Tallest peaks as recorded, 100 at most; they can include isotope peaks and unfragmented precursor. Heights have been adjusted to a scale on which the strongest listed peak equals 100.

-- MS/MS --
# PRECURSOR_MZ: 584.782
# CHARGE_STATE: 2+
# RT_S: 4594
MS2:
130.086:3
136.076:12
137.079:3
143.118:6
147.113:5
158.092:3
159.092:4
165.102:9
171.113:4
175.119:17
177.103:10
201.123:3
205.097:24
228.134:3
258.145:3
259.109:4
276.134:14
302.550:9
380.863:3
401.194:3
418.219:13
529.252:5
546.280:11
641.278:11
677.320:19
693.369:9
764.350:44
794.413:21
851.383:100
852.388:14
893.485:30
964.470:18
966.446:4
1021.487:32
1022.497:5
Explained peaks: y1 +R (175.119); y3 +GW (418.219); y4 +Q (546.280); y5 +M (677.320); y6 +S (764.350); y7 +S (851.383); y8 +L (964.470); y9 +G (1021.487); b2 +FG (205.097); y1-NH3 (158.092); y3-NH3 (401.194); y4-NH3 (529.252); a2 (177.103); internal GL-CO (143.118); internal GL (171.113); internal LS (201.123); internal GLS (258.145); W immonium (159.092); y7 M+1 (852.388); y9 M+1 (1022.497)
Best match: FGLSSMQGWR
Confidence in the match: secure
Mods: none
Chemical formula: C52H77N15O14S
Calculated monoisotopic mass: 1167.5495 Da
Share of listed intensity explained: 71%
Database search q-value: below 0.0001
Protein: protein-serine/threonine phosphatase (KK1_039065, A0A151RAG9)
Protein positions: 24-33
Protein's organism: Cajanus cajan
Observed mass: 1167.549 Da

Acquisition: The sample is from Cajanus cajan. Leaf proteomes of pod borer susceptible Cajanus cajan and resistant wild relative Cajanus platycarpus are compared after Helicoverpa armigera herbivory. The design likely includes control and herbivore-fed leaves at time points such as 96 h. Conditions of this sample: material: leaf. Protein digestion was performed with trypsin. For these measurements the instrument was Q Exactive HF.